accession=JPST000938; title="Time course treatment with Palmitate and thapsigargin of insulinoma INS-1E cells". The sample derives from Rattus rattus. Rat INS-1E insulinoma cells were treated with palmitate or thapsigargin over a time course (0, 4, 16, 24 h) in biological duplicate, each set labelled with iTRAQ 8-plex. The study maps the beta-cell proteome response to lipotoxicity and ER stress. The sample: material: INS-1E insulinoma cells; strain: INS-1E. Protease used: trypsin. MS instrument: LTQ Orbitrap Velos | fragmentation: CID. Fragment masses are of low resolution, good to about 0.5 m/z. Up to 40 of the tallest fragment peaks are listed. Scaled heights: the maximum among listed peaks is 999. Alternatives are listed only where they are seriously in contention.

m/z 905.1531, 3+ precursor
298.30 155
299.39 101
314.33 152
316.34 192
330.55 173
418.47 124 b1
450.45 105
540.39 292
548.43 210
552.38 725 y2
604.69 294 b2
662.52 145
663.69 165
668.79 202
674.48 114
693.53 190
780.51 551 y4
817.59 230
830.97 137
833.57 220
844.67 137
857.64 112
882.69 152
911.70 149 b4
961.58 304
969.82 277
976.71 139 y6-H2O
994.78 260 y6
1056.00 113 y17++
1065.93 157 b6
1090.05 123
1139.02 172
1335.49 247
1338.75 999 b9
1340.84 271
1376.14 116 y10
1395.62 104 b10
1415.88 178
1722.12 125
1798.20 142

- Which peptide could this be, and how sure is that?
  [iTRAQ8plex]-IWC[Carbamidomethyl]FGPDGTGPNILTDITK[iTRAQ8plex]
How sure: 0.99

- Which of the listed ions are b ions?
  b1, b2, b4, b6, b9 and b10.